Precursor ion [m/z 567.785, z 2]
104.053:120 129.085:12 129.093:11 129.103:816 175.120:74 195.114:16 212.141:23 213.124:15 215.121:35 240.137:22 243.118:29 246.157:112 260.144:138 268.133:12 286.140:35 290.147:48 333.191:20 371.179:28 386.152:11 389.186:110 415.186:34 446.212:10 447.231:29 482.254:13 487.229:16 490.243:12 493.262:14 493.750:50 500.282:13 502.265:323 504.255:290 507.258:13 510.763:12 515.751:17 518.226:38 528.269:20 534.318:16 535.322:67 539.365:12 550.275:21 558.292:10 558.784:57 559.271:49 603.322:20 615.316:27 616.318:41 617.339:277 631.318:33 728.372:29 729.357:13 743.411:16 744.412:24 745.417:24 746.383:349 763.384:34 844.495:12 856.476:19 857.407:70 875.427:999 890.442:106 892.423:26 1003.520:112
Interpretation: MKEELGNGTR
Confidence: almost certain, 99%
Modifications: none
Molecular formula: C45H79N15O17S
Calculated mass: 1133.5499 Da
Explained intensity: 65%
Bond coverage: 8 of 9
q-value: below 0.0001
Source protein: Type III pantothenate kinase (coaX, A0A8S0WLA8)
Location: 207-216
Organism: Acididesulfobacillus acetoxydans
Observed mass: 1133.555 Da
Stretches of unproven order: G8-T9
Assigned peaks:
104.053 120 immonium M
129.085 12 unknown
129.093 11 unknown
129.103 816 unknown
175.120 74 y1
195.114 16 unknown
212.141 23 unknown
213.124 15 unknown
215.121 35 unknown
240.137 22 unknown
243.118 29 b2-NH3
246.157 112 unknown
260.144 138 b2
268.133 12 unknown
286.140 35 unknown
290.147 48 unknown
333.191 20 y3
371.179 28 b3-H2O
386.152 11 unknown
389.186 110 b3
415.186 34 unknown
446.212 10 unknown
447.231 29 y4
482.254 13 unknown
487.229 16 y5-NH3
490.243 12 unknown
493.262 14 y9-H2O++
493.750 50 y9-NH3++
500.282 13 unknown
502.265 323 y9++
504.255 290 y5
507.258 13 unknown
510.763 12 unknown
515.751 17 unknown
518.226 38 b4
528.269 20 unknown
534.318 16 unknown
535.322 67 unknown
539.365 12 unknown
550.275 21 unknown
558.292 10 unknown
558.784 57 p-H2O++
559.271 49 p-NH3++
603.322 20 a5
615.316 27 unknown
616.318 41 unknown
617.339 277 y6
631.318 33 b5
728.372 29 y7-H2O
729.357 13 y7-NH3
743.411 16 unknown
744.412 24 unknown
745.417 24 unknown
746.383 349 y7
763.384 34 unknown
844.495 12 unknown
856.476 19 unknown
857.407 70 y8-H2O
875.427 999 y8
890.442 106 unknown
892.423 26 unknown
1003.520 112 y9

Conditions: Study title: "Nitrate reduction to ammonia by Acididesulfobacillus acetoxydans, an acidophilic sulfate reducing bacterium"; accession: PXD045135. Organism of origin: Acididesulfobacillus acetoxydans. Recorded for this sample: strain: DSM 29876; material: cells; medium: anoxic basal medium with glycerol and yeast extract; time: mid-exponential phase; treatment: sulfate as electron acceptor (20 mM sulfate). Proteins were subjected to digestion with trypsin. The instrument was Orbitrap Exploris 480, and the fragmentation method was HCD.